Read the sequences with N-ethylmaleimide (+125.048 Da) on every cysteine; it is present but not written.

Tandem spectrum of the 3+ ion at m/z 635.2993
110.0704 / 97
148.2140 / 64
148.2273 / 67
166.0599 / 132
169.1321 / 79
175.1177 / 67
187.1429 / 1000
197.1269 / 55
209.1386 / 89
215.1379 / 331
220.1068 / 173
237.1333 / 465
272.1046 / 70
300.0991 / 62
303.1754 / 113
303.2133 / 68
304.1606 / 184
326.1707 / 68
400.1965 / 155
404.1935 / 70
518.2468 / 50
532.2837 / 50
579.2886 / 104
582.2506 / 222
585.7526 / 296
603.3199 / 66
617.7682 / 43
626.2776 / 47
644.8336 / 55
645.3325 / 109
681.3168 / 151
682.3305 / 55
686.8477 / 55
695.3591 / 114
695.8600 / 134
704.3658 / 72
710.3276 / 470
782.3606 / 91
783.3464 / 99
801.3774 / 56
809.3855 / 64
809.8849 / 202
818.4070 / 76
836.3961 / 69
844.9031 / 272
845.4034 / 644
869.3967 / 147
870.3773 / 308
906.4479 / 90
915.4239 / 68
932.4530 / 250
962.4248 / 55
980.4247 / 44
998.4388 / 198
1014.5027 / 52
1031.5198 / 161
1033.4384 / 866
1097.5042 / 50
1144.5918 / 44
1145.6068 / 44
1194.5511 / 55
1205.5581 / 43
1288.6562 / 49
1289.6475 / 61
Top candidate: VHVDQMPVESTVYDER
ID confidence: 0.99
Not ruled out: none found
Elemental formula: C81H126N22O29S
Monoisotopic mass: 1902.8782 Da
Intensity explained: 29%
Bonds covered: 11 of 15
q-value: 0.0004
Neutral mass: 1902.876 Da
Residues the ladder does not order: V1-H2, V3-Q5, Y13-D14
Explained peaks: 175.1177 y1, 304.1606 y2, 582.2506 y4, 681.3168 y5, 782.3606 y6, 869.3967 y7, 998.4388 y8, 1097.5042 y9, 1194.5511 y10, 237.1333 b2, 579.2886 b5, 710.3276 b6, 404.1935 b7++, 906.4479 b8, 518.2468 b9++, 980.4247 y8-H2O, 1205.5581 b11-H2O, 209.1386 a2, 682.3305 a6, 326.1707 int. PVE, 110.0704 imm. H

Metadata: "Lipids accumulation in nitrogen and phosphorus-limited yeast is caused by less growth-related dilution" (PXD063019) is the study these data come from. Organisms in this study: Yarrowia lipolytica and Rhodotorula toruloides. The proteins underwent trypsin digestion. Fragmentation by HCD.